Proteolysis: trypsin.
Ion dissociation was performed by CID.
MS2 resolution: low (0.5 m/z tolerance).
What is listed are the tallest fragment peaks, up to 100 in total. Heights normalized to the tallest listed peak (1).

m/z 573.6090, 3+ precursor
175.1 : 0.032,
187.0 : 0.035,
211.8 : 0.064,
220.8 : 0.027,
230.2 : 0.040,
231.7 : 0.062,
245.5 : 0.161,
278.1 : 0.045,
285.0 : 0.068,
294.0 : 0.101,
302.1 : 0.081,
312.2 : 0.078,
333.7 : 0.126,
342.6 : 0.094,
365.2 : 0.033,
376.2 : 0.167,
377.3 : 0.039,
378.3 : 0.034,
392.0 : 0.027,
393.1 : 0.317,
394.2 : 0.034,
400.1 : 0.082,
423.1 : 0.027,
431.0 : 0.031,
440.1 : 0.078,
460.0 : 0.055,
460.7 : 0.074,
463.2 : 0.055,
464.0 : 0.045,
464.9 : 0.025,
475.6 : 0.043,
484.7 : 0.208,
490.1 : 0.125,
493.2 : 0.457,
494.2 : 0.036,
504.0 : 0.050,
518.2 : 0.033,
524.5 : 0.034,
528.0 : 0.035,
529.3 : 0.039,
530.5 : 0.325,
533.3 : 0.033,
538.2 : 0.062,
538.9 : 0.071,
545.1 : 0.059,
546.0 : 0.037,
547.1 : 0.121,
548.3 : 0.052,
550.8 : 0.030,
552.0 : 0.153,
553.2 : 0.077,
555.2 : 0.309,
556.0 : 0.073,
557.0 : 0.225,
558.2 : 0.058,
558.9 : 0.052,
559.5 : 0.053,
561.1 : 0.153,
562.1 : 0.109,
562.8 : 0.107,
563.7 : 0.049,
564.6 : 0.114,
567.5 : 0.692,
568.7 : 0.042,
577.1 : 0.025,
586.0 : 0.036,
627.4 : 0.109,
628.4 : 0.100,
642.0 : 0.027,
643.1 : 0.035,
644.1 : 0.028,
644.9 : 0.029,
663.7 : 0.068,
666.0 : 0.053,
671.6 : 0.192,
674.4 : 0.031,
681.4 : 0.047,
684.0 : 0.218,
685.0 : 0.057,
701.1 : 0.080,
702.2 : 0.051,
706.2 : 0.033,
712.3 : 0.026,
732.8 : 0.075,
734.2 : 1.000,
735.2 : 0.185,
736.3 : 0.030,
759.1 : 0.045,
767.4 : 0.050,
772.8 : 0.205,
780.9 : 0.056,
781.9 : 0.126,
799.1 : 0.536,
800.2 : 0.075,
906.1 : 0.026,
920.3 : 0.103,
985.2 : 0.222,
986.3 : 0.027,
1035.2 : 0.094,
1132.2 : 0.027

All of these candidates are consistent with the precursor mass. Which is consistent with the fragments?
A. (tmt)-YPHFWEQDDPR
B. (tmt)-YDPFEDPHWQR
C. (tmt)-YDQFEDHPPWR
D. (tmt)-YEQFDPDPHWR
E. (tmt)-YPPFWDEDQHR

Option E: (tmt)-YPPFWDEDQHR.

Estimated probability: 0.99
Matched peaks: b2++ (245.5), y2-H2O+ or b3++ (294.0), y5++ (342.6), b1+ (393.1), b1+ isotope (394.2), y6++ (400.1), y3+ (440.1), y7-NH3++ or y7-H2O++ (484.7), b2+ (490.1), y7++ (493.2), y4+ (555.2), y4+ isotope (556.0), p-H2O+++ (567.5), y10++ (663.7), y5+ (684.0), y5+ isotope (685.0), b4+ (734.2), b4+ isotope (735.2), b10++ (772.8), y6+ (799.1), y6+ isotope (800.2), b5+ (920.3), y7+ (985.2), y7+ isotope (986.3), b6+ (1035.2)